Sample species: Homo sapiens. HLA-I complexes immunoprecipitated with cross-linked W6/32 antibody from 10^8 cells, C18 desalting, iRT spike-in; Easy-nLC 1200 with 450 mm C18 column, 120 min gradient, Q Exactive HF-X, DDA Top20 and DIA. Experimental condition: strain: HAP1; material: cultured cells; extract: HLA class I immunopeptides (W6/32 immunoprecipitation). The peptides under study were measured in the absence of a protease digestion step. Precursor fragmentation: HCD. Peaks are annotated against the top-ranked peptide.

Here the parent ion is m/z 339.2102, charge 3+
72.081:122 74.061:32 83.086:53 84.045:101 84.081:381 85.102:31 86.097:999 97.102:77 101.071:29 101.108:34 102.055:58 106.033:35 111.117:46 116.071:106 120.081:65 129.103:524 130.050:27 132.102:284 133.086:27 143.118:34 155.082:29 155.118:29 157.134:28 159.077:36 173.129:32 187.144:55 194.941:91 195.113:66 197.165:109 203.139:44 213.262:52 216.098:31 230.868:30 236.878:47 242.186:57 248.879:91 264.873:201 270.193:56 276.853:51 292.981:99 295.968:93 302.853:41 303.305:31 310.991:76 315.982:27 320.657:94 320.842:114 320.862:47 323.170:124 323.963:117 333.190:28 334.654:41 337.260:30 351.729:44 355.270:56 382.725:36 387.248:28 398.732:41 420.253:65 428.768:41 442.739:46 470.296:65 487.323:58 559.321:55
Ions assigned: y1 +L (132.102), y2 +A (203.139), b2 +KI (242.186), b3 +L (355.270), b4 +D (470.296), b3-18 (337.260), b7-17^2+ (398.732), a1 (101.108), Imm-Q-17 (84.045), Imm-K-17 (84.081), Imm-L/I (86.097), Imm-Q (101.071)
Best candidate: KILDKSQAL
Conf.: almost certain, 98%
Next best: none found
Formula: C45H82N12O14
Cleavages seen: 5 of 8
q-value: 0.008
Protein's organism: Homo sapiens
Residues the ladder does not order: K1-I2, K5-Q7